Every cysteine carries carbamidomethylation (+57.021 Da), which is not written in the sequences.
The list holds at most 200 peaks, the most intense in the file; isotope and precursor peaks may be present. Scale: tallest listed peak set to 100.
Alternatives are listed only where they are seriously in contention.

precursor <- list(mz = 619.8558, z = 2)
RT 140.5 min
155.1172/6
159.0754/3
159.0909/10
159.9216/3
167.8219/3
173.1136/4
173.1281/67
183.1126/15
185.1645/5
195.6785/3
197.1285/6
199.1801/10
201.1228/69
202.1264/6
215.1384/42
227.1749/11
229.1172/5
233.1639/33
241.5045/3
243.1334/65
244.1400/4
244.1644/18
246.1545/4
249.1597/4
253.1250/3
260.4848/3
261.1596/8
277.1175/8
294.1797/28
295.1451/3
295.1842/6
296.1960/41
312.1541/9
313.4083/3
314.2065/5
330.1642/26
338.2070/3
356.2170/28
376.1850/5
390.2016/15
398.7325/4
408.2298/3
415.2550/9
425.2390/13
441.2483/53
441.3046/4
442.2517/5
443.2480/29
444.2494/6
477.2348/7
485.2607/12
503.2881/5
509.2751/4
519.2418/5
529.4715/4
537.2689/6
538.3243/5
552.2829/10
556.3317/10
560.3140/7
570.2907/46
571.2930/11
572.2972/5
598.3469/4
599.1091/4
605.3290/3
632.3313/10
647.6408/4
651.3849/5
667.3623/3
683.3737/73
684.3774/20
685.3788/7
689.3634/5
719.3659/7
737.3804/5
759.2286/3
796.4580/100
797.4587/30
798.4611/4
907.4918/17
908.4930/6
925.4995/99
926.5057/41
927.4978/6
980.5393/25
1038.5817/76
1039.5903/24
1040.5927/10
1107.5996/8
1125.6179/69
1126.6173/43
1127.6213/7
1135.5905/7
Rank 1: LSLEIIEFFK (very strong, 99%)
Modifications: none; Theoretical neutral mass: 1237.6958 Da; Bond coverage: 8 of 9; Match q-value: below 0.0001; Protein: Dihydroorotase (pyrC, O66990); Organism: Aquifex aeolicus; Precursor neutral mass: 1237.697 Da; Order taken from the database: F9-K10
What each peak is: 294.1797 (y2) | 441.2483 (y3) | 570.2907 (y4) | 683.3737 (y5) | 796.4580 (y6) | 398.7325 (y6++) | 925.4995 (y7) | 1038.5817 (y8) | 1125.6179 (y9) | 201.1228 (b2) | 314.2065 (b3) | 443.2480 (b4) | 556.3317 (b5) | 552.2829 (y4-H2O) | 907.4918 (y7-H2O) | 1107.5996 (y9-H2O) | 183.1126 (b2-H2O) | 296.1960 (b3-H2O) | 425.2390 (b4-H2O) | 538.3243 (b5-H2O) | 173.1281 (a2) | 415.2550 (a4) | 199.1801 (int II-CO) | 215.1384 (int LE-CO) | 227.1749 (int II) | 243.1334 (int LE) | 277.1175 (int EF) | 295.1451 (int FF) | 312.1541 (int SLE-H2O) | 330.1642 (int SLE) | 338.2070 (int LEI-H2O) | 356.2170 (int LEI) | 390.2016 (int IEF) | 485.2607 (int EIIE) | 503.2881 (int IIEF) | 537.2689 (int IEFF) | 202.1264 (b2 M+1) | 295.1842 (y2 M+1) | 442.2517 (y3 M+1) | 444.2494 (b4 M+1) | 571.2930 (y4 M+1) | 572.2972 (y4 M+2) | 684.3774 (y5 M+1) | 685.3788 (y5 M+2) | 797.4587 (y6 M+1) | 798.4611 (y6 M+2) | 908.4930 (y7-H2O M+1) | 926.5057 (y7 M+1) | 1039.5903 (y8 M+1) | 1040.5927 (y8 M+2) | 1126.6173 (y9 M+1) | 1127.6213 (y9 M+2)
Further peaks fit a co-eluting peptide: FLDTLFFLPK (2+, m/z 620.85): 244.1644 (y2) | 261.1596 (b2) | 376.1850 (b3) | 477.2348 (b4) | 651.3849 (y5) | 737.3804 (b6) | 980.5393 (y8)

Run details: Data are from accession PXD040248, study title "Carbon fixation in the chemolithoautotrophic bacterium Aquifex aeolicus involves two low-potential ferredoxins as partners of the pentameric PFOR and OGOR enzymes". Origin (species): Aquifex aeolicus. Experimental condition: strain: VF5; material: cells; medium: SME mineral medium with H2/CO2 and thiosulfate; time: late exponential phase; extract: soluble fraction. Proteolysis: trypsin. Acquisition details: instrument Q Exactive, fragmentation HCD.